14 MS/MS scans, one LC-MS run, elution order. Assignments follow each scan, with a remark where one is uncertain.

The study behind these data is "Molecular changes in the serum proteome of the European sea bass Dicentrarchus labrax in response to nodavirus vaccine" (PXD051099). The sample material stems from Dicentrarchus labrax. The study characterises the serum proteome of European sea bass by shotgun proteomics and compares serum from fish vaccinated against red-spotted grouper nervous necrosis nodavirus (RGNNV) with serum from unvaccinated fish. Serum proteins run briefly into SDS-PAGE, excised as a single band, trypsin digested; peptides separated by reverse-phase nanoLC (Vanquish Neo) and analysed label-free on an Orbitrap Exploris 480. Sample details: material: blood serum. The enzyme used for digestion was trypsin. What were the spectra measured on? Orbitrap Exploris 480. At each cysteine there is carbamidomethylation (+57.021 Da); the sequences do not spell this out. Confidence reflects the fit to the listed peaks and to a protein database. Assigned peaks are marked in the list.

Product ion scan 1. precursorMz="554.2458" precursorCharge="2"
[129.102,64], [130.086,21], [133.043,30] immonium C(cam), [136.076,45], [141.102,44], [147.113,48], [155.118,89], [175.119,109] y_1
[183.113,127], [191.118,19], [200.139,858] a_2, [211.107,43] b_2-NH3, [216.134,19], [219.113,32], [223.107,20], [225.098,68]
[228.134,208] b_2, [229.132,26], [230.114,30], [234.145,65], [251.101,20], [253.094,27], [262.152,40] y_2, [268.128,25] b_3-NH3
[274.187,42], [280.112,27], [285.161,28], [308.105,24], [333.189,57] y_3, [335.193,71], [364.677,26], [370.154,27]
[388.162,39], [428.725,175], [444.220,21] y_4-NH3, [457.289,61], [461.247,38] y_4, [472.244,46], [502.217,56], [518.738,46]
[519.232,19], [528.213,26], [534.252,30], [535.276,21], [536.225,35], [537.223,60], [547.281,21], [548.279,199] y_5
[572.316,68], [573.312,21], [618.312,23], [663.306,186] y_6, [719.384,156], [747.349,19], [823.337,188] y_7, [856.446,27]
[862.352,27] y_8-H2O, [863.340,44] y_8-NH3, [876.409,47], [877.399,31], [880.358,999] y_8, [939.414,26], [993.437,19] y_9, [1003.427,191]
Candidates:
1. NLGCDSQASR [99%]
Modifications: only the fixed ones
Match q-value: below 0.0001

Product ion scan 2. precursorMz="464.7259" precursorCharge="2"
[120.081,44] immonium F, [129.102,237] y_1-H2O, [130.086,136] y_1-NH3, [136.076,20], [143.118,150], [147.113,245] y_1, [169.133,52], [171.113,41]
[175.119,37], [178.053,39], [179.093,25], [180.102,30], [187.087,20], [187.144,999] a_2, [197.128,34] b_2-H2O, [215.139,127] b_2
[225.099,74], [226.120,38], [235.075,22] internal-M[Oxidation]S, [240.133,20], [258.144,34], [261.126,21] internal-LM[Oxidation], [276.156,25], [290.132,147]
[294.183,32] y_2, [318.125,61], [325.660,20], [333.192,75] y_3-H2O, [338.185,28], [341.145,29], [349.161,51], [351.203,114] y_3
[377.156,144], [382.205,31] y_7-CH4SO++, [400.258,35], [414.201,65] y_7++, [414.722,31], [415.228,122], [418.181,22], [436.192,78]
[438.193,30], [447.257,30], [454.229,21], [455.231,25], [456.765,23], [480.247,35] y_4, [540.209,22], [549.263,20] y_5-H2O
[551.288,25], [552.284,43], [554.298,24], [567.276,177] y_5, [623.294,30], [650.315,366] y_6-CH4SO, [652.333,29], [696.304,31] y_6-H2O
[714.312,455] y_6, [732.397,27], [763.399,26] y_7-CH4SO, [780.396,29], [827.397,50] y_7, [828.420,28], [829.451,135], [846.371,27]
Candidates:
1. TLM[Oxidation]SEGFK [99%]
Modifications: oxidation on M3
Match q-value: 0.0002

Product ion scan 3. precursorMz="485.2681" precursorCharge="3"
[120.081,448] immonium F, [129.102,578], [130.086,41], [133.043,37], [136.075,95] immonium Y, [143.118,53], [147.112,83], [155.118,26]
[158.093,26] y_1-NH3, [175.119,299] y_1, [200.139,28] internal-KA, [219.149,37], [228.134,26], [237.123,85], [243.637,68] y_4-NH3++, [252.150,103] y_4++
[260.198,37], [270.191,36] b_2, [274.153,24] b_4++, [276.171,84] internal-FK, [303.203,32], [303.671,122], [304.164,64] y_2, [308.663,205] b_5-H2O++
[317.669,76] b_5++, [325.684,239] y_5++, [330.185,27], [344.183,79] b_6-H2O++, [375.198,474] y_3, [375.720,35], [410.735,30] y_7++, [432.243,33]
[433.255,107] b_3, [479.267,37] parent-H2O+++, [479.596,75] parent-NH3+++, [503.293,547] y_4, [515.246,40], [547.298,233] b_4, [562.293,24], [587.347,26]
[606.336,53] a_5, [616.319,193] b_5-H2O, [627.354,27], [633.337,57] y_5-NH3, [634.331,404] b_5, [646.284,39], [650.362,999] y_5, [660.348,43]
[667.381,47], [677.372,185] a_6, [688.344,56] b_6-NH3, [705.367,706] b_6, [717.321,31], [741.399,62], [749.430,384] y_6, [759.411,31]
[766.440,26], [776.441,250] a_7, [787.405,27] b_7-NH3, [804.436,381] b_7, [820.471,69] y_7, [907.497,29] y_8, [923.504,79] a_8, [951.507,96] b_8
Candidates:
1. RLYNSAVFKAER [99%]
Modifications: none
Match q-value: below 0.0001

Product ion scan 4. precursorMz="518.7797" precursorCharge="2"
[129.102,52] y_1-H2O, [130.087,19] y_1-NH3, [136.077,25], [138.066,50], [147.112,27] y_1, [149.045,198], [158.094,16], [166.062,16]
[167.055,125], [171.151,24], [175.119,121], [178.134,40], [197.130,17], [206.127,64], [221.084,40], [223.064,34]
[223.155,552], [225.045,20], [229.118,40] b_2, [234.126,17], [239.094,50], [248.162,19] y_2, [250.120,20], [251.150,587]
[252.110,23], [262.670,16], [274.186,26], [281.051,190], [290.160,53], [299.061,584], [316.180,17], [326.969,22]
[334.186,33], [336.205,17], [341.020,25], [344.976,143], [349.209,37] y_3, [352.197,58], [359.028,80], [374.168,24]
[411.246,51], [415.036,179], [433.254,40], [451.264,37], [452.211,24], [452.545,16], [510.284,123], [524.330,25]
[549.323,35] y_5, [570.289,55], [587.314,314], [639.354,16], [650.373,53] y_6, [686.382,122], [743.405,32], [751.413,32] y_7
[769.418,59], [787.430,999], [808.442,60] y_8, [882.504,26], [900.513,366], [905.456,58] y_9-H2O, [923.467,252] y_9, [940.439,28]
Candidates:
1. LDGTTSLTTK [90%]
Modifications: none
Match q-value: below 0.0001
Looks chimeric with: HLTVPVSER, 2+, precursor 519.29. Ions: y_1 175.12, b_2 251.15, b_3 352.20, b_4 451.26, y_5 587.31, y_6 686.38, y_7 787.43, y_8 900.51

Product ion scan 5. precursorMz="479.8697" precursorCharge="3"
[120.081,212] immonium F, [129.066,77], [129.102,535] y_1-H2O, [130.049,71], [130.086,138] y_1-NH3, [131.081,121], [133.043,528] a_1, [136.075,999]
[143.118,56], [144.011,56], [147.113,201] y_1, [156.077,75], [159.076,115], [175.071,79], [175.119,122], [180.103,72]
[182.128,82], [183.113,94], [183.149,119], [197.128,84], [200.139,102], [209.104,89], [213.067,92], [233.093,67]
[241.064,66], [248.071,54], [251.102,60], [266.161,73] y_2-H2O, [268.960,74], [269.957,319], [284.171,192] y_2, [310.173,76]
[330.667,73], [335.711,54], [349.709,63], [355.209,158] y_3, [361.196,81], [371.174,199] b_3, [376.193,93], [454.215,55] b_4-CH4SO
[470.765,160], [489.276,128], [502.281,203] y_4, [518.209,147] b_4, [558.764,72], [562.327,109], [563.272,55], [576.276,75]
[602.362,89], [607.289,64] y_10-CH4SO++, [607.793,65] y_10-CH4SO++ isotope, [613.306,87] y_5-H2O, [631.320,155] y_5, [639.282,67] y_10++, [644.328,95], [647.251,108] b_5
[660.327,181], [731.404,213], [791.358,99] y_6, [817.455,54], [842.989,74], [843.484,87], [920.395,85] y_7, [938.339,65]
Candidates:
1. CPLM[Oxidation]ECEFAHK [99%]
Modifications: oxidation on M4
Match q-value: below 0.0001

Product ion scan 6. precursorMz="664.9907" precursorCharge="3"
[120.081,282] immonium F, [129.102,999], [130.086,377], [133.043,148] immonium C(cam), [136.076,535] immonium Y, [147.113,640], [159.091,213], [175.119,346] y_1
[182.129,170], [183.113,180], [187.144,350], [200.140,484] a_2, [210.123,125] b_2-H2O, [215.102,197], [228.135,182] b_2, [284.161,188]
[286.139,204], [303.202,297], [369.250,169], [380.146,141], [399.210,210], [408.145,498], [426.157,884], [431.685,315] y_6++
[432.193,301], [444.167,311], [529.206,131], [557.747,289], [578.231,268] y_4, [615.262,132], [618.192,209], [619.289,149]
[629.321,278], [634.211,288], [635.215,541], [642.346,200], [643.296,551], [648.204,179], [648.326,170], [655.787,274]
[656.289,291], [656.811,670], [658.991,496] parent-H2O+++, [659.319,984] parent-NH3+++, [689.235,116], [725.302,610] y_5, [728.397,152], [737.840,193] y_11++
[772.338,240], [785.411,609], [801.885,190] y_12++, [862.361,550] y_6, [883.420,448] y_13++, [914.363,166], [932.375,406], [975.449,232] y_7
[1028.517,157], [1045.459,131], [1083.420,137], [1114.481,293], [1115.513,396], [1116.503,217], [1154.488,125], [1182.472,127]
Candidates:
1. QVYKEQEILHFECNR [99%]
Modifications: only the fixed ones
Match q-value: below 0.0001

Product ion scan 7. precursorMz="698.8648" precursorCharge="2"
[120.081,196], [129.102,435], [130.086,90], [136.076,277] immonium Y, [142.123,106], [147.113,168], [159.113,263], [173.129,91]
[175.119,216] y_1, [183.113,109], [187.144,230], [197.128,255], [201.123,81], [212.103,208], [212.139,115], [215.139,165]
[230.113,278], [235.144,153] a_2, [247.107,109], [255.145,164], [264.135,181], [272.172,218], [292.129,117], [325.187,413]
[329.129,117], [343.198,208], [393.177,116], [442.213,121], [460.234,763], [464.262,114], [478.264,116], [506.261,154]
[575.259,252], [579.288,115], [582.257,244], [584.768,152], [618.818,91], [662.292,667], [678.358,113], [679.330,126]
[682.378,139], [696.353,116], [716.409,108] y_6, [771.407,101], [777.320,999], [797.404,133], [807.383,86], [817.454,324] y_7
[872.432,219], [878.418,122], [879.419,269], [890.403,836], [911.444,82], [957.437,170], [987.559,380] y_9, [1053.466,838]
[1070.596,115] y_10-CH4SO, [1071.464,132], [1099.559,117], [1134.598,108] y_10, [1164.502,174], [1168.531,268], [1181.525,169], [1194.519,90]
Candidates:
1. VYM[Oxidation]GLTNVNTLR [90%]
Modifications: oxidation on M3
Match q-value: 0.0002

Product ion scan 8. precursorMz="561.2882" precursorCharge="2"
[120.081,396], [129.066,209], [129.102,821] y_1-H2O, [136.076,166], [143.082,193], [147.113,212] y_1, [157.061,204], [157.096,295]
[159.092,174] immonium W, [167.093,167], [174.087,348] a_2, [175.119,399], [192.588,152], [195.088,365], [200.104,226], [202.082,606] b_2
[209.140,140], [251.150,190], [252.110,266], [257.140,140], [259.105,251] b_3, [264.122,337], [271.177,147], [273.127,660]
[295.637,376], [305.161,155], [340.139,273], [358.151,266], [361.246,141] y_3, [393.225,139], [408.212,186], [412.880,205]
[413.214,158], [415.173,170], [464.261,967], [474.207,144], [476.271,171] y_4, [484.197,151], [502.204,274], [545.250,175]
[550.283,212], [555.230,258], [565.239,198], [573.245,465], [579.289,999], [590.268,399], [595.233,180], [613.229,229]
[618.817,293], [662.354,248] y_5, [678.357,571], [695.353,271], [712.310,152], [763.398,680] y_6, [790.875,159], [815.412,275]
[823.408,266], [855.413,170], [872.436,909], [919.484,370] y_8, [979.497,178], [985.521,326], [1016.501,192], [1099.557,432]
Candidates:
1. NSGVTWDTLK as its M+1 isotope [90%]
Modifications: none

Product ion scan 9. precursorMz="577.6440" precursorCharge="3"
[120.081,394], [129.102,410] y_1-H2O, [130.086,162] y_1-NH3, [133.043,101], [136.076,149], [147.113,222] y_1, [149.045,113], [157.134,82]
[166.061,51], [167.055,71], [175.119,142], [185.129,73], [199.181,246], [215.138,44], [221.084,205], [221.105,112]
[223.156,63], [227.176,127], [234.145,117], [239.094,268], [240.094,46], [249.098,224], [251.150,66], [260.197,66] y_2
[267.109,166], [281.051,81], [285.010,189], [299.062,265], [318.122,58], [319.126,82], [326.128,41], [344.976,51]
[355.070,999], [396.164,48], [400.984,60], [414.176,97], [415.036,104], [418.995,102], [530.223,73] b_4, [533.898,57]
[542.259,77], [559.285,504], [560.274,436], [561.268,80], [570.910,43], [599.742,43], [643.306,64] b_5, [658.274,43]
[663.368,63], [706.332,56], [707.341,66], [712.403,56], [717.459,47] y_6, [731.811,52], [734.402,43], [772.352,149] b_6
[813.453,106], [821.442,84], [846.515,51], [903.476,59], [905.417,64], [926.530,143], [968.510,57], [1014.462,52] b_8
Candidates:
1. RDEELELELKSEIK [90%]
Modifications: none
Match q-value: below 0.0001

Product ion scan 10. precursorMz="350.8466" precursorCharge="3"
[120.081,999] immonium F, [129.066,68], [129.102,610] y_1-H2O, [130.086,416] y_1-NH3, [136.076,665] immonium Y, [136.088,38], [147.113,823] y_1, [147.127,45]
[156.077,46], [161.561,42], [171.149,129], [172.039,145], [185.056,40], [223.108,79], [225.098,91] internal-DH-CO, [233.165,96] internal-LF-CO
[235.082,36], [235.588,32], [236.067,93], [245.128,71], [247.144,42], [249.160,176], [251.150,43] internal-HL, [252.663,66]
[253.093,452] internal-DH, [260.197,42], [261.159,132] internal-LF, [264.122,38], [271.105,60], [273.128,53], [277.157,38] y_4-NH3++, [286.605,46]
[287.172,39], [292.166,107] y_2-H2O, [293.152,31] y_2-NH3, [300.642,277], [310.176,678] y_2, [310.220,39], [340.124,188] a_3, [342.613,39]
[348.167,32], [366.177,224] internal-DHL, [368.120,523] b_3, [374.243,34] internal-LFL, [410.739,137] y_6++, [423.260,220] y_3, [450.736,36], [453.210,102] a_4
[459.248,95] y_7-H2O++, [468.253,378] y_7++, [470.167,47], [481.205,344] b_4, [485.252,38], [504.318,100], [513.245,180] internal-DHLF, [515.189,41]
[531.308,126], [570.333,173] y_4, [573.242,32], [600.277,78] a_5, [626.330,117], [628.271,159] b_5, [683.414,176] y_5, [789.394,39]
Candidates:
1. DDHLFLYK [99%]
Modifications: none
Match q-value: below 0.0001

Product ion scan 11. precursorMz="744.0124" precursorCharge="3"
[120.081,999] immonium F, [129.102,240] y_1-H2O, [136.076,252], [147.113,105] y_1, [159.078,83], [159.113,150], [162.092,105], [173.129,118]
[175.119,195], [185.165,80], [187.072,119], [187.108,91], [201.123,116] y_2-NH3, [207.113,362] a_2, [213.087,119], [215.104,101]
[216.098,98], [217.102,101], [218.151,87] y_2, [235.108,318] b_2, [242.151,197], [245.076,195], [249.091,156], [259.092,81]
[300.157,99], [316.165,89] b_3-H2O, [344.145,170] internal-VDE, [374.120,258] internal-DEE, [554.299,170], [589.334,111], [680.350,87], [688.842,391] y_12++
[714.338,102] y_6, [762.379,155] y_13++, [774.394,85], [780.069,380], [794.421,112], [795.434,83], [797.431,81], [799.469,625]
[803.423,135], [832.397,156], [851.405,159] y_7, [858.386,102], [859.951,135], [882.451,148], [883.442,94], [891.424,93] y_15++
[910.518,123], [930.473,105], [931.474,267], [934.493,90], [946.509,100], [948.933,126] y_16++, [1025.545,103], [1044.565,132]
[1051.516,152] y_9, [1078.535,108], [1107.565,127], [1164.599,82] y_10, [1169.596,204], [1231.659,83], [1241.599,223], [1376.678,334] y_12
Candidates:
1. FSVDEEFPDLSLHNNHMAK [99%]
Modifications: none
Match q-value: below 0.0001

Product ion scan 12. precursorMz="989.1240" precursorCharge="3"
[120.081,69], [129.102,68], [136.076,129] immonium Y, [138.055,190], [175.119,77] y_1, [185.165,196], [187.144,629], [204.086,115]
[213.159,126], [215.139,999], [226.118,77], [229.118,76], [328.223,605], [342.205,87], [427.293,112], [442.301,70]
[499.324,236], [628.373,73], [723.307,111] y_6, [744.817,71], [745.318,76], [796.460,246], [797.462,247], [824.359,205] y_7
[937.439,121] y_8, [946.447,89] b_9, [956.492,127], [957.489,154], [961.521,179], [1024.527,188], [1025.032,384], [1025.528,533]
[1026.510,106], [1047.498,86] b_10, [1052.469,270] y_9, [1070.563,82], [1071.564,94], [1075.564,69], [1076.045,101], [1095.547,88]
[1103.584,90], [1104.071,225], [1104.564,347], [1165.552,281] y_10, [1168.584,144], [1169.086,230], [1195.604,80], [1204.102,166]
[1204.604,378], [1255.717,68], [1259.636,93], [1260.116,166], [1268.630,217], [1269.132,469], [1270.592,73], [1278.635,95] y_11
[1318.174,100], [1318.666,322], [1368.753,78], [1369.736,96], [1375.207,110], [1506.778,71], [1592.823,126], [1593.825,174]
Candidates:
1. SGSALRDCVTSESSSYILDLTCSDSVR [90%]
Modifications: only the fixed ones
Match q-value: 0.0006

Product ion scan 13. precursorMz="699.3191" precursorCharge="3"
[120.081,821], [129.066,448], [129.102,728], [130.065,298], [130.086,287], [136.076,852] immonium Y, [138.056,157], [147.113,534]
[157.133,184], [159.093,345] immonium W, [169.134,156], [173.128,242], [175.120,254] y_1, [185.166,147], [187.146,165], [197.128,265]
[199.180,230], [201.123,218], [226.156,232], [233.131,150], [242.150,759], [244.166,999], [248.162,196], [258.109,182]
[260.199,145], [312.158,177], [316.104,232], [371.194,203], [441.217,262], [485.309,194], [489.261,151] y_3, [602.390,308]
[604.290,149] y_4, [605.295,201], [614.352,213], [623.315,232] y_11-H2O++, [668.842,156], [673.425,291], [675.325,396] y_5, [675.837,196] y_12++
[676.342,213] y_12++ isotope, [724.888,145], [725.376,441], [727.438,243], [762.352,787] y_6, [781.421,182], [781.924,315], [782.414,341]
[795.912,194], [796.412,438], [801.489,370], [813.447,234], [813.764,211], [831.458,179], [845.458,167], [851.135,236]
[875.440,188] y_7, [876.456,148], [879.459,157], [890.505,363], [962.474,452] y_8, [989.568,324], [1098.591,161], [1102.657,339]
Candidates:
1. DGHYSWSSTLSLSADQWR [70%]
2. DGHYSWSSTLSISADQWR [20%]
These differ only by I and L, which have the same mass.

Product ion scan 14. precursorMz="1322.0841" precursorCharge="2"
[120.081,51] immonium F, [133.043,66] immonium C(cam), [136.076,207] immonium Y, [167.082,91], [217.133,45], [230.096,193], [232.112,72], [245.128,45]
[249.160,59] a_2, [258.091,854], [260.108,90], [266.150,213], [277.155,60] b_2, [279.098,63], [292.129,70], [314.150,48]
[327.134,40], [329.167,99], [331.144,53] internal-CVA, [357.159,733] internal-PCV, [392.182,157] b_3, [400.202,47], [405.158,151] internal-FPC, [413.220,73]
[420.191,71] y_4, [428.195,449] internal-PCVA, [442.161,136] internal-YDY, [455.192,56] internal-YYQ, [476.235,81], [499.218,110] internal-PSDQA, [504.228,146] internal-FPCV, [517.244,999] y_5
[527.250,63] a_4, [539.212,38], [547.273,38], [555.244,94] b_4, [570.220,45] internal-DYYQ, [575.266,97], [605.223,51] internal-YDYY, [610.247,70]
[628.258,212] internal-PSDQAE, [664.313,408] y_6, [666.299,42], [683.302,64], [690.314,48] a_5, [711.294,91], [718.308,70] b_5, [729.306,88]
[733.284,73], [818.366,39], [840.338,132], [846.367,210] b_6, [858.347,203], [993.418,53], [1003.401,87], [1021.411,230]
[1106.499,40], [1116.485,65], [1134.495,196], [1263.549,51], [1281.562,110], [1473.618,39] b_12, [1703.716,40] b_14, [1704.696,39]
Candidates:
1. IYDYYQPSDQAETEYIFPCVAA [90%]
Modifications: only the fixed ones
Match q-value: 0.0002